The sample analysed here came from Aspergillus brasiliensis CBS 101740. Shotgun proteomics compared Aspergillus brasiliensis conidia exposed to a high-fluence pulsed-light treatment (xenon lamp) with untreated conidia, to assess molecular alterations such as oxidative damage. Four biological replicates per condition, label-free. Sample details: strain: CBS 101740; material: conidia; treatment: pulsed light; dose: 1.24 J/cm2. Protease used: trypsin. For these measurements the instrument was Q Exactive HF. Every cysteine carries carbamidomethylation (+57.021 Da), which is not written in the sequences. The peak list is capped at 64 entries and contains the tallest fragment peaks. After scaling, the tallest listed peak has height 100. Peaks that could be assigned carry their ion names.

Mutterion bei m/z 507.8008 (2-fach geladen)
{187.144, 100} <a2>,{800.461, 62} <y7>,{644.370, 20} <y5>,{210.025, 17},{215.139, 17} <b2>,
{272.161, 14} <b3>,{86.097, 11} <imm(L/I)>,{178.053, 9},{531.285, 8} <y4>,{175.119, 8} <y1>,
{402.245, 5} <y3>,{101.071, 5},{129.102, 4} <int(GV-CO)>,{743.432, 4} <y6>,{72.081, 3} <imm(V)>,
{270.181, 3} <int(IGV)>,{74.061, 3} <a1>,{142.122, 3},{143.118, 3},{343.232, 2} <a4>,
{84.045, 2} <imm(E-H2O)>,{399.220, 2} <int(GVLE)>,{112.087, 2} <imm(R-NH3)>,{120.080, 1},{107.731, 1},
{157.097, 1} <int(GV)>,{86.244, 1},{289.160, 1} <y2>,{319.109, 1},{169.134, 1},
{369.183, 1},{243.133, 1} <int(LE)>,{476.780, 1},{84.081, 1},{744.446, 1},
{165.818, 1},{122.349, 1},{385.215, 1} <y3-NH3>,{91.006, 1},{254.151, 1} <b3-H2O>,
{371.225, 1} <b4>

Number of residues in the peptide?
The peptide is 9 residues long.

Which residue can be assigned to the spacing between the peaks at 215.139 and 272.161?
The gap is 57.022, which matches glycine (G), residue mass 57.021.

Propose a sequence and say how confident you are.
TIGVLELNR - very high

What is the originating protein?
Catalase (ASPBRDRAFT_130627, A0A1L9UD77), residues 334 to 342.